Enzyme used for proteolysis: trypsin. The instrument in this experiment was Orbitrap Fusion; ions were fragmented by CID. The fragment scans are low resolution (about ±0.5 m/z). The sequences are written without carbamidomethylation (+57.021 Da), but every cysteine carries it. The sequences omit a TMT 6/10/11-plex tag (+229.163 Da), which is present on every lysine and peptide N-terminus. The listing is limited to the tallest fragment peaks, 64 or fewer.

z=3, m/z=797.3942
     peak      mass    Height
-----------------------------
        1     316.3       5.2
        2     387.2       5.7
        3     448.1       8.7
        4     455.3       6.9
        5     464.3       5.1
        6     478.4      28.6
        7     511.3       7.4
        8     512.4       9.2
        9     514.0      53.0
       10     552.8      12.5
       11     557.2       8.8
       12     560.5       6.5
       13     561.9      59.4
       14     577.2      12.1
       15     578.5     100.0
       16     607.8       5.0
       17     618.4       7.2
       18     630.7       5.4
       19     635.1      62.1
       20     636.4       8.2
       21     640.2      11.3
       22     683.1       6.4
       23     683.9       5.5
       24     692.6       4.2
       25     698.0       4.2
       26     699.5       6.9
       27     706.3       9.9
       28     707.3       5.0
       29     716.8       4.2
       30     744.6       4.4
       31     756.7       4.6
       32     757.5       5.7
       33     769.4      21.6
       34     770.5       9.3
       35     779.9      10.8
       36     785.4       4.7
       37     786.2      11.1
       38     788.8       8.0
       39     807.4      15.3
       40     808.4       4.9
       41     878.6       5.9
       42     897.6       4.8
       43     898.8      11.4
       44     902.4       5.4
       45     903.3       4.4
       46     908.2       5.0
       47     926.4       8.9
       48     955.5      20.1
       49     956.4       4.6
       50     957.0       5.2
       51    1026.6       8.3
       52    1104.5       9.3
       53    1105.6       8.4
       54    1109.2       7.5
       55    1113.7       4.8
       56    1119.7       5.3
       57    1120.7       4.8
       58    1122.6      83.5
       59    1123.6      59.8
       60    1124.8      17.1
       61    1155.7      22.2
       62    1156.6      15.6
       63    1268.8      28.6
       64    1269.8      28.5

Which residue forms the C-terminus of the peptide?
Residue: arginine (R).

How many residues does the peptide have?
18 residues long.

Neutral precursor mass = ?
2389.161 Da = 3 × (m/z − 1.00728).

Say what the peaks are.
| m/z | ion |
|---|---|
| 448.1 | y3+ +CLR |
| 577.2 | y4+ +E |
| 706.3 | y5+ +E |
| 807.4 | y6+ +T |
| 1122.6 | y9+ +PFA |
| 561.9 | y9++ |
| 618.4 | y10++ +L |
| 683.1 | y11++ +E |
| 512.4 | b3+ +GPQ |
| 640.2 | b4+ +Q |
| 769.4 | b5+ +E |
| 955.5 | b6+ +W |
| 478.4 | b6++ |
| 1026.6 | b7+ +A |
| 1155.7 | b8+ +E |
| 578.5 | b8++ |
| 1268.8 | b9+ +L |
| 635.1 | b9++ |
| 1104.5 | y9-H2O+ |
| 552.8 | y9-H2O++ |
| 898.8 | b14-H2O++ |
| 707.3 | y5+ M+1 |
| 770.5 | b5+ M+1 |
| 808.4 | y6+ M+1 |
| 956.4 | b6+ M+1 |
| 1123.6 | y9+ M+1 |
| 1156.6 | b8+ M+1 |
| 1269.8 | b9+ M+1 |

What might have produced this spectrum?
* GPQQEWAELPFATEECLR (prob. 99%)

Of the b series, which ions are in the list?
b3, b4, b5, b6, b7, b8 and b9.

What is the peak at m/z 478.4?
The ion at m/z 478.4 is b6++, corresponding to the first 6 residues (GPQQEW), charge 2+.

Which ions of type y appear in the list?
y3, y4, y5, y6, y9, y10 and y11.

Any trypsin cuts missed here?
No missed cleavages.